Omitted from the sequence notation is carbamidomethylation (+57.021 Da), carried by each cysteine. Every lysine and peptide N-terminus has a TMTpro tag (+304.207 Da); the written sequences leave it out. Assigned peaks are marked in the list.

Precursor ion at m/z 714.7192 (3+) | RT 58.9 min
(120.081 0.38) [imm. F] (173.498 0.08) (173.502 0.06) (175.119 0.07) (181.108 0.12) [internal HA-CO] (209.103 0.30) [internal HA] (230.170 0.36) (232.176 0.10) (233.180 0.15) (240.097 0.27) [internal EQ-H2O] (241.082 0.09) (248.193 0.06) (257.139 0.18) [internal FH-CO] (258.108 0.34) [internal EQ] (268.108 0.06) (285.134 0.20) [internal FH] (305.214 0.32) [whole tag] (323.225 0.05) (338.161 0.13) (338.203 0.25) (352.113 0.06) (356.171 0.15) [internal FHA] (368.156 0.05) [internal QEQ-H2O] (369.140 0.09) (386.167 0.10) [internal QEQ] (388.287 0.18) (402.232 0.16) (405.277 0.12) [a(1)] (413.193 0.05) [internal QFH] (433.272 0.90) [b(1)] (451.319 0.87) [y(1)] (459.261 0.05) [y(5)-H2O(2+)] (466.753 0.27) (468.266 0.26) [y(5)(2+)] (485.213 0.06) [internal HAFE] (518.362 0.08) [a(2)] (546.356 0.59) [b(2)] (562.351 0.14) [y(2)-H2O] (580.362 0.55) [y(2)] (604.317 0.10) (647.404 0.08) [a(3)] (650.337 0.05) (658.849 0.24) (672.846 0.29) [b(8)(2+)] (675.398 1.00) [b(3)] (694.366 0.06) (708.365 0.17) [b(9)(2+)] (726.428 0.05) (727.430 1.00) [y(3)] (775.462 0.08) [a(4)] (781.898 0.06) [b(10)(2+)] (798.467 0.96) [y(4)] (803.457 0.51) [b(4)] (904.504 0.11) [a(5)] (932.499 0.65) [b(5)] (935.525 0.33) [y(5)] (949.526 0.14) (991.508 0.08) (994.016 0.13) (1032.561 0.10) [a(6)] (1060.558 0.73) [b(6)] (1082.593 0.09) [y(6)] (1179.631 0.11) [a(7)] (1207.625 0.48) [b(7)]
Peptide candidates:
#1 QLEQEQFHAFEK	firm, 99%
PTMs: only the fixed ones; Theoretical neutral mass: 2141.1402 Da; Cleavages seen: 11 of 11; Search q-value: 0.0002; Source protein: STAM-binding protein (Stambp, Q8R424); Residues: 156-167

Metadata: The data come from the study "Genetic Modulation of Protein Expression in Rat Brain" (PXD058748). Organism of origin: Rattus norvegicus. Peptides were produced with trypsin as the protease. Instrument: Orbitrap Fusion, HCD.